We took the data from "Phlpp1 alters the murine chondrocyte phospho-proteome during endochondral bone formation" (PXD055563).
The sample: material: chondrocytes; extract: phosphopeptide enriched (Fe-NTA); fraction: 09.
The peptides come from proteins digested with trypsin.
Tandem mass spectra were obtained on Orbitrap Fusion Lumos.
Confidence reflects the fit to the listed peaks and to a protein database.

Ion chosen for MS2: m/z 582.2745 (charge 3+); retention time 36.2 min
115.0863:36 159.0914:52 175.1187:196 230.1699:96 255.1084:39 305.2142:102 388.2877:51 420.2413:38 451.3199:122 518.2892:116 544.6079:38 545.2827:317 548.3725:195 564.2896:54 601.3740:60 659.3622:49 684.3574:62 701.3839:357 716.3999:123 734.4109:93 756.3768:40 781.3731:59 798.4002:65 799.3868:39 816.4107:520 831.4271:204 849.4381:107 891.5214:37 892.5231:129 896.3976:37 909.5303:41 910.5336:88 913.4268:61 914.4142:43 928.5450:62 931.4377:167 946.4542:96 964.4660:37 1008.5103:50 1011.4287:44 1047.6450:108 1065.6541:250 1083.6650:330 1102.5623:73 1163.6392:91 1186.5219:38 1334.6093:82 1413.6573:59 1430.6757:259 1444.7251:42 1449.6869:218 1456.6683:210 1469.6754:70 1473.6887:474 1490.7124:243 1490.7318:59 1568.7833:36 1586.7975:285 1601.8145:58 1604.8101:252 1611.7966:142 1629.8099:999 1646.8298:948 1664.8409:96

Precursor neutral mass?
The value is 1743.802 Da, the product of (m/z − 1.00728) and 3.

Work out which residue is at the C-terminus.
Arginine (R).

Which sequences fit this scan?
(+304.21)-RGT(+79.97)DDDRPSWR
How sure: 0.99

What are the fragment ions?
175.1187 y1 +R | 545.2827 y4 +PSW | 701.3839 y5 +R | 816.4107 y6 +D | 931.4377 y7 +D | 684.3574 y5-NH3 | 798.4002 y6-H2O | 799.3868 y6-NH3 | 913.4268 y7-H2O | 914.4142 y7-NH3 | 1186.5219 y10-H3PO4 | 601.3740 b3-H3PO4 | 716.3999 b4-H3PO4 | 831.4271 b5-H3PO4 | 946.4542 b6-H3PO4 | 1102.5623 b7-H3PO4 | 159.0914 Imm-W | 305.2142 tag ion